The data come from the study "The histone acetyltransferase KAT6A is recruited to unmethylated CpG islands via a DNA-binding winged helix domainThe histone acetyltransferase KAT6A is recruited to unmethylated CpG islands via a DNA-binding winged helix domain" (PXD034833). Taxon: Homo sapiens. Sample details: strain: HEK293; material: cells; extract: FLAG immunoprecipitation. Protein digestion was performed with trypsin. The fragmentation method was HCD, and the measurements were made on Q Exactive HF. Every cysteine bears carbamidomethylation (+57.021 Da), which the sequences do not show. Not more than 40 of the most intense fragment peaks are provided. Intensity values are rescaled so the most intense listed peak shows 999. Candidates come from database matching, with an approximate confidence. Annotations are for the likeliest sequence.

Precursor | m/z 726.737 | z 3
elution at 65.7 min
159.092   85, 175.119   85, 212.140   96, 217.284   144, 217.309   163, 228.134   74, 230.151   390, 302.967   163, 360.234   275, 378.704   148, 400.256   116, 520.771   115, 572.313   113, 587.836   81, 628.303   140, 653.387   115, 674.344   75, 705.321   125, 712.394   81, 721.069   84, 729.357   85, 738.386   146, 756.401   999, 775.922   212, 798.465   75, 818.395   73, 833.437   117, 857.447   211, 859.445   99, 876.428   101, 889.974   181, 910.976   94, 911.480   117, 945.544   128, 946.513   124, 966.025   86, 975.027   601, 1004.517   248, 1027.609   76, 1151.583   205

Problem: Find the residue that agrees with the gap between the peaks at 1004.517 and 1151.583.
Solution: Observed 147.066, residue mass 147.068, matched to phenylalanine (F).

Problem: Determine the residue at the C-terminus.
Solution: That is lysine (K).

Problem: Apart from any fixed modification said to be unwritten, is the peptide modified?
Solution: No, none to report.

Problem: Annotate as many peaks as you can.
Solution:
y7	756.401
y18++	975.027
b2	230.151
y3	360.234
y9	1004.517
y14++	775.922
y8	857.447
y10	1151.583
y16++	889.974
y7++	378.704
y7-H2O	738.386
y17++	946.513
y15++	833.437
b4	400.256
y5	572.313
b2-H2O	212.140
y18-H2O++	966.025
precursor-NH3+++	721.069
b11++	587.836
b10	1027.609
b8	798.465

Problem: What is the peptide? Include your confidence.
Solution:
1) TKGLIDGLTKFFTPSPDGRK	99%

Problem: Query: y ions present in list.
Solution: y3, y5, y7, y8, y9, y10, y14, y15, y16, y17 and y18.

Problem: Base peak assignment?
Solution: m/z 756.401: y7, the last 7 residues (PSPDGRK), charge 1+.

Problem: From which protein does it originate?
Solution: Histone acetyltransferase KAT6A (KAT6A, Q92794), residues 406 to 425.